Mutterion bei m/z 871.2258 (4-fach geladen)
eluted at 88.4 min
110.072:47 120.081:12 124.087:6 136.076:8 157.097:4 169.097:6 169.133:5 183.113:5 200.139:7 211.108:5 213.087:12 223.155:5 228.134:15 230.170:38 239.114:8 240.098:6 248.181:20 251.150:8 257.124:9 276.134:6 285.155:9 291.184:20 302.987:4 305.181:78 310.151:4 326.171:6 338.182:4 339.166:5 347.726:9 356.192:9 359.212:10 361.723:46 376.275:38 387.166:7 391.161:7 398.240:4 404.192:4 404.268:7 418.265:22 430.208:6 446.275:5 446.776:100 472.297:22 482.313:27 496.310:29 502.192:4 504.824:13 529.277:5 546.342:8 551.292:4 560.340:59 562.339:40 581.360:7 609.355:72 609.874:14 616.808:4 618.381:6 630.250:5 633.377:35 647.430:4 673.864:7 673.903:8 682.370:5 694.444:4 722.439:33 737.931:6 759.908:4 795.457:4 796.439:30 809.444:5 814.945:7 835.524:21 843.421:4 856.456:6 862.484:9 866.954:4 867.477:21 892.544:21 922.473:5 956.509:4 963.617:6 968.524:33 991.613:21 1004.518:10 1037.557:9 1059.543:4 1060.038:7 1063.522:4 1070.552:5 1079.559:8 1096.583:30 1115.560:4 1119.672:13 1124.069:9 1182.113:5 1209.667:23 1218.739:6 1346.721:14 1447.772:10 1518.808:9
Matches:
* (tmt)-ELHLLGVQVQQFQDVATHLQTAYAGEK(tmt) (confidence 99%)
PTMs: a TMT 6/10/11-plex tag on the N-terminus and a TMT 6/10/11-plex tag on K27
Elemental formula: C151[13C]8H251N39[15N]2O46
Precursor mass error: -0.9 ppm
Share of listed intensity explained: 81%
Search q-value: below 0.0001
Measured neutral mass: 3480.874 Da
Order taken from the database: F12-Q13, G25-E26
Peak annotations: 110.072 = H immonium | 120.081 = F immonium | 136.076 = Y immonium | 157.097 = int. GV | 200.139 = int. VQ-CO | 223.155 = int. LH-CO | 228.134 = int. VQ | 230.170 = cleaved tag | 239.114 = int. TH | 251.150 = int. LH | 257.124 = int. QQ | 276.134 = int. QF | 285.155 = int. GVQ | 305.181 = b3^2 | 310.151 = int. ATH | 356.192 = int. QVQ | 359.212 = b1 | 361.723 = b4^2 | 376.275 = y1 | 391.161 = int. FQD | 398.240 = int. LGVQ | 404.192 = int. QQF | 418.265 = b5^2 | 446.776 = b6^2 | 472.297 = b2 | 496.310 = b7^2 | 560.340 = b8^2 | 562.339 = y3 | 581.360 = a3 | 609.355 = b3 | 609.874 = b9^2 | 633.377 = y4 | 673.864 = y10^2 | 673.903 = b10^2 | 694.444 = a4 | 722.439 = b4 | 737.931 = b11^2 | 759.908 = y12^2 | 796.439 = y5 | 809.444 = y13^2 | 835.524 = b5 | 866.954 = y14^2 | 867.477 = y6 | 892.544 = b6 | 922.473 = y15-NH3^2 | 963.617 = a7 | 968.524 = y7 | 991.613 = b7 | 1004.518 = y16^2 | 1059.543 = y17-H2O^2 | 1060.038 = y17-NH3^2 | 1079.559 = y8-NH3 | 1096.583 = y8 | 1119.672 = b8 | 1124.069 = y18-NH3^2 | 1182.113 = y19^2 | 1209.667 = y9 | 1218.739 = b9 | 1346.721 = y10 | 1447.772 = y11 | 1518.808 = y12

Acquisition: This one is from Equus caballus. Sample details: strain: Warmblood; material: gluteus medius muscle; mixed groups: myofibrillar myopathy and control horses in one TMT10 set; extract: RIPA buffer protein extract, tryptic peptides. The peptides result from digestion with trypsin. The instrument in this experiment was Q Exactive HF.